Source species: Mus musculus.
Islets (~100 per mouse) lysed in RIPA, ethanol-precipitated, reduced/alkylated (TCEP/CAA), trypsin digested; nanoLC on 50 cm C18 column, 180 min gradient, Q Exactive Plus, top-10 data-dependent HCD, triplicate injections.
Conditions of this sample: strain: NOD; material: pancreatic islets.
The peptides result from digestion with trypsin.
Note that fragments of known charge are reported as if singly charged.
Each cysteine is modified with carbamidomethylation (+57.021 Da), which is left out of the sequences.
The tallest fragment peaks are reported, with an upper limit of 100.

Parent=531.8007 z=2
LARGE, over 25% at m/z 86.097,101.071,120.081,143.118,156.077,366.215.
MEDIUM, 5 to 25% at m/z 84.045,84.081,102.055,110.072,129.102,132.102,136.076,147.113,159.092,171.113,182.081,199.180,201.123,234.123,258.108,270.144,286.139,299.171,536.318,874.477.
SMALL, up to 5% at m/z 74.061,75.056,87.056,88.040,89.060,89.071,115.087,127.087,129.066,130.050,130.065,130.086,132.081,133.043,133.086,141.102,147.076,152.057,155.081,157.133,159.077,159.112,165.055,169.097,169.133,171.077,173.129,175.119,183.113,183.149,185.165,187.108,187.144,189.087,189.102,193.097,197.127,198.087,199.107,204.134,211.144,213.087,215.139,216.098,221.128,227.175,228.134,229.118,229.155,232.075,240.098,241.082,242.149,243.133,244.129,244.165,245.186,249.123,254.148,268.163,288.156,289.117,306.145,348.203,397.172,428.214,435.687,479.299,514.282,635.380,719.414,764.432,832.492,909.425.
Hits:
  QIGEFTVIR (confidence 40%)
Neutral mass: 1061.587 Da
Fragment assignments:
imm. T	74.061
imm. E-H2O	84.045
imm. L/I	86.097
a1	101.071
imm. E	102.055
imm. F	120.081
y1	175.119
b2	242.149
b3	299.171
b4	428.214
y5	635.380
y6	764.432